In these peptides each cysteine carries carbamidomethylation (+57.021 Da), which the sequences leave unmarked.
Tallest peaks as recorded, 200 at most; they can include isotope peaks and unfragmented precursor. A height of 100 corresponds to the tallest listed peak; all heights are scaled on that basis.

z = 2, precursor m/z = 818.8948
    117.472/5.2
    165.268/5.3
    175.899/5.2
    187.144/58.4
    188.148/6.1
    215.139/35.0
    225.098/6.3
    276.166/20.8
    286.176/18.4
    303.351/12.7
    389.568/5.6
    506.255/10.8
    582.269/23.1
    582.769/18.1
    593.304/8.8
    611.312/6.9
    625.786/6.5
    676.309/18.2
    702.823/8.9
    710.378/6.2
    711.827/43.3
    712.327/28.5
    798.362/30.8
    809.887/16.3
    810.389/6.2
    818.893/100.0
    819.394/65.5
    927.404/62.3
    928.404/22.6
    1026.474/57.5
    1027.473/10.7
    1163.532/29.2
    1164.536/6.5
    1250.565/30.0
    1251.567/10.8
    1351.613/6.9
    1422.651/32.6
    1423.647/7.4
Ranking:
#1 TIATSHVEYETETR (99%)
Mods: none
Chemical formula: C69H109N19O27
Calculated monoisotopic mass: 1635.7740 Da
Mass error: +0.6 ppm
Intensity explained: 96%
Bond coverage: 9 of 13
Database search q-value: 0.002
Neutral mass: 1635.775 Da
Peaks accounted for:
  818.893 precursor 2+
  819.394 precursor 2+ isotope
  927.404 y_7
  187.144 a_2
  1026.474 y_8
  711.827 y_12 2+
  215.139 b_2
  1422.651 y_12
  798.362 y_6
  1250.565 y_10
  1163.532 y_9
  712.327 y_12 2+ isotope
  582.269 y_9 2+
  928.404 y_7 isotope
  276.166 y_2
  286.176 b_3
  676.309 y_11 2+
  582.769 y_9 2+ isotope
  809.887 precursor-H2O 2+
  1251.567 y_10 isotope
  506.255 y_4
  1027.473 y_8 isotope
  702.823 y_12-H2O 2+
  593.304 b_6-H2O
  1423.647 y_12 isotope
  1351.613 y_11
  611.312 b_6
  1164.536 y_9 isotope
  625.786 y_10 2+
  225.098 int. SH
  710.378 b_7
  810.389 precursor-H2O 2+ isotope
  188.148 a_2 isotope

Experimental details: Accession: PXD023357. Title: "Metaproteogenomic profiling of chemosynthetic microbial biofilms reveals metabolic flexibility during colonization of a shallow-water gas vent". Proteins were proteolysed with trypsin.